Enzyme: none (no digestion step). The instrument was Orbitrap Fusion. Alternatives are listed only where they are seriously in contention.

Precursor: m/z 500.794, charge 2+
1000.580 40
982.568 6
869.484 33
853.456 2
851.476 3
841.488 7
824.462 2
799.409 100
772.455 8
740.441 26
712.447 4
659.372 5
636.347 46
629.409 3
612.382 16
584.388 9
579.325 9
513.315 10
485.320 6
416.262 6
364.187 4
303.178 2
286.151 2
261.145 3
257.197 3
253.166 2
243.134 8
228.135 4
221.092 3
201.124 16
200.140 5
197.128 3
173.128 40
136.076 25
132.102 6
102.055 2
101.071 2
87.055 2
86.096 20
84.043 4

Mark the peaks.
132.102,y1 +L
261.145,y2 +E
201.124,b2 +SL
513.315,b5 +RGV
612.382,b6 +V
740.441,b7 +Q
869.484,b8 +E
243.134,y2-H2O
851.476,b8-H2O
173.128,a2
485.320,a5
584.388,a6
712.447,a7
841.488,a8
1000.580,prec
84.043,E-H2O immonium
86.096,L/I immonium
101.071,Q immonium
102.055,E immonium

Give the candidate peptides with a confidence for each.
SLRGVVQEL (prob. 99%)
Probably co-isolated: SLYGYLRGA (2+), giving y3 303.178, b3 364.187, y4 416.262, y5 579.325, y6 636.347, y7 799.409, b7 853.456